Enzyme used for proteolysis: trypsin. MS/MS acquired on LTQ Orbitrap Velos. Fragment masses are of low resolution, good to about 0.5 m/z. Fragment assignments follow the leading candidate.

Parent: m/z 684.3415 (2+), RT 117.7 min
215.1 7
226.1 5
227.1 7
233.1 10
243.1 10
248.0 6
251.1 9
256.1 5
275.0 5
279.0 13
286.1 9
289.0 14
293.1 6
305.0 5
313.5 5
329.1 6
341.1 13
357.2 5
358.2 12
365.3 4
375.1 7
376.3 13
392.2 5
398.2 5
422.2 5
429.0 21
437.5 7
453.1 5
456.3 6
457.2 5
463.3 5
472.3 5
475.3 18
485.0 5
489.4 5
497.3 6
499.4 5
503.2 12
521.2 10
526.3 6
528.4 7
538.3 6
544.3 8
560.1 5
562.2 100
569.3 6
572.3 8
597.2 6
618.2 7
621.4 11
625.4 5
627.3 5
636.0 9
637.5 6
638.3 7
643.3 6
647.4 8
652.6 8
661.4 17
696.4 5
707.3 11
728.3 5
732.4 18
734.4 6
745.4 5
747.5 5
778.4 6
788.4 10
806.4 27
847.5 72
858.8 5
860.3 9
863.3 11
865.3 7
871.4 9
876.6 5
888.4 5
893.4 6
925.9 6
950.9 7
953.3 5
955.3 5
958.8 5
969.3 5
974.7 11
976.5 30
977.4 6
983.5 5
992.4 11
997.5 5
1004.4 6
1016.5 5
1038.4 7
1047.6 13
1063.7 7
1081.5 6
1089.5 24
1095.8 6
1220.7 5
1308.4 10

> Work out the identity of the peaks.
289.0 = y3, 376.3 = y4, 475.3 = y5, 562.2 = y6, 661.4 = y7, 732.4 = y8, 847.5 = y9, 976.5 = y10, 1089.5 = y11, 279.0 = b2, 392.2 = b3, 521.2 = b4, 707.3 = b6, 806.4 = b7, 893.4 = b8, 992.4 = b9, 358.2 = y4-H2O, 544.3 = y6-H2O, 503.2 = b4-H2O, 618.2 = b5-H2O, 788.4 = b7-H2O, 251.1 = a2, 977.4 = y10 13C

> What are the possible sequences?
1) YDLEDAVSVSAAK	0.99

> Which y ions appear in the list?
y3, y4, y5, y6, y7, y8, y9, y10 and y11.